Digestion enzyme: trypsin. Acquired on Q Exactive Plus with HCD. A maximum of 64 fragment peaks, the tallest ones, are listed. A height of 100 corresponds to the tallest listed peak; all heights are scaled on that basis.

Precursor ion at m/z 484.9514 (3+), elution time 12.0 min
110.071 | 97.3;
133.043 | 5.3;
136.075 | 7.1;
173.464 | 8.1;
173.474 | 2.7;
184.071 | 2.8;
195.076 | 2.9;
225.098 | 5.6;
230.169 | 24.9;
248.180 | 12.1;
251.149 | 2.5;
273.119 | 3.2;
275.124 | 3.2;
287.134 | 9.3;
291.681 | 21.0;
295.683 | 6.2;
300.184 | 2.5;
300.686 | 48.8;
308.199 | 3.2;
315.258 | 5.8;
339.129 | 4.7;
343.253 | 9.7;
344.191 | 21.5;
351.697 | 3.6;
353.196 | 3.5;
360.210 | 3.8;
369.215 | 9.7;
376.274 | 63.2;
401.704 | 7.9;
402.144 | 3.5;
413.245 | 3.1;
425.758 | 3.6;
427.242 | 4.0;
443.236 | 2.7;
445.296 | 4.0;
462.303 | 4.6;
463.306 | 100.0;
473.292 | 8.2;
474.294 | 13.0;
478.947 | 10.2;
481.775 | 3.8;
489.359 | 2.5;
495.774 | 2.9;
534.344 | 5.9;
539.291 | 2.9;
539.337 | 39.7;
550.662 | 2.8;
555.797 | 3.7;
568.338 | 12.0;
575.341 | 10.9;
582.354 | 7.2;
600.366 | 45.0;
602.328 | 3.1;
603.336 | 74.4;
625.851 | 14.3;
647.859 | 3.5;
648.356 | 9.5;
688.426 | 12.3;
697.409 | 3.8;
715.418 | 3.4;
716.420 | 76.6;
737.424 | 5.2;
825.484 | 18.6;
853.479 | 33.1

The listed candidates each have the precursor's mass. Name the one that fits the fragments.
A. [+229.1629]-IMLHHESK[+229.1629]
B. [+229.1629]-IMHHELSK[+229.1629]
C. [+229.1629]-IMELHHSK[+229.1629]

C; [+229.1629]-IMELHHSK[+229.1629]. Matched b and y ions by option: 7 for A, 7 for B and 16 for C.

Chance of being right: 0.99
Marked peaks: 463.306 y2, 110.071 immonium H, 716.420 b4, 603.336 b3, 376.274 y1, 300.686 y3^2, 600.366 y3, 853.479 b5, 230.169 cleaved tag, 291.681 y3-18^2, 825.484 a5, 474.294 b2, 688.426 a4, 575.341 a3, 478.947 precursor-18^3, 369.215 y4^2, 343.253 b1, 582.354 y3-18, 315.258 a1, 225.098 internal-HS, 737.424 y4, 445.296 y2-18, 427.242 b5^2, 360.210 y4-18^2, 555.797 y7^2, 425.758 y5^2, 275.124 internal-HH, 495.774 b6^2, 539.291 b7^2, 251.149 internal-LH